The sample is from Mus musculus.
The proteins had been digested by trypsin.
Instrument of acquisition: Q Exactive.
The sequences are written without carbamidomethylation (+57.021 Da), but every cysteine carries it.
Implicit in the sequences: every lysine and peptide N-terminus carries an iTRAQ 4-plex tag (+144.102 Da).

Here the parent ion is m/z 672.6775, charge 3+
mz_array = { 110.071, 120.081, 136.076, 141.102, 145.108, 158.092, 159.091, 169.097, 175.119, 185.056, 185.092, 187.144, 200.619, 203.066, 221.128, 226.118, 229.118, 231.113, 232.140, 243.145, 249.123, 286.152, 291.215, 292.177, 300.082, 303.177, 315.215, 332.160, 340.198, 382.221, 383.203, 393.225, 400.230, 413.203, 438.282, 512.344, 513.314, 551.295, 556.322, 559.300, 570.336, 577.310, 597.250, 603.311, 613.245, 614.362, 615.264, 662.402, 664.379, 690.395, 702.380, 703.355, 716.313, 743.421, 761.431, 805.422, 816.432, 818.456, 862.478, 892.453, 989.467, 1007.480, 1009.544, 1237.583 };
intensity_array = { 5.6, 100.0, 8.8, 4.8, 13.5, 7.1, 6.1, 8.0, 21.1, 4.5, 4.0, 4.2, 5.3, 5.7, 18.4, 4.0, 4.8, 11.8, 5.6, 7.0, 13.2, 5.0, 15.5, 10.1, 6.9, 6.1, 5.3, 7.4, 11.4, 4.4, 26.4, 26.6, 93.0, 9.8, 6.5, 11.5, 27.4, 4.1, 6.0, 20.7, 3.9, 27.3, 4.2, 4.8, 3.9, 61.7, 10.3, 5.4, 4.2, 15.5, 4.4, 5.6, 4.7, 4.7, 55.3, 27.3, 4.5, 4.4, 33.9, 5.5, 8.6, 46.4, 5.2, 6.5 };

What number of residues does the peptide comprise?
17 residues long.

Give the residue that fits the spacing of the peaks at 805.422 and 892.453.
A residue mass of 87.032, that of serine (S), matches the observed gap of 87.031.

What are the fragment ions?
120.081,imm. F
141.102,int(PA-CO)
145.108,intact tag
158.092,y1-NH3
169.097,int(PA)
175.119,y1
185.056,int(DS-H2O)
185.092,int(PS)
200.619,y4 2+
203.066,int(DS)
221.128,int(FT-CO)
226.118,int(PAG)
229.118,int(LD)
231.113,int(FT-H2O)
232.140,y2
249.123,int(FT)
286.152,y3-NH3
292.177,b1
303.177,y3
382.221,y4-H2O
383.203,y4-NH3
393.225,b2
400.230,y4
413.203,int(PSLD)
513.314,y5
559.300,b4-H2O
577.310,b4
614.362,y6
615.264,int(PSLDSD)
662.402,a5
690.395,b5
743.421,y7-H2O
761.431,y7
805.422,b6
862.478,y8
892.453,b7
989.467,b8-H2O
1007.480,b8
1009.544,y9
1237.583,b10-H2O

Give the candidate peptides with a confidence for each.
FTPSLDSDFTFTLPAGR, probability 99%

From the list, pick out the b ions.
b1, b2, b4, b5, b6, b7 and b8.

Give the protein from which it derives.
Transmembrane emp24 domain-containing protein 5 (Tmed5, Q9CXE7), residues 28 to 44.

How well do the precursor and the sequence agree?
Against the calculated m/z of 672.6780, the error is -0.8 ppm.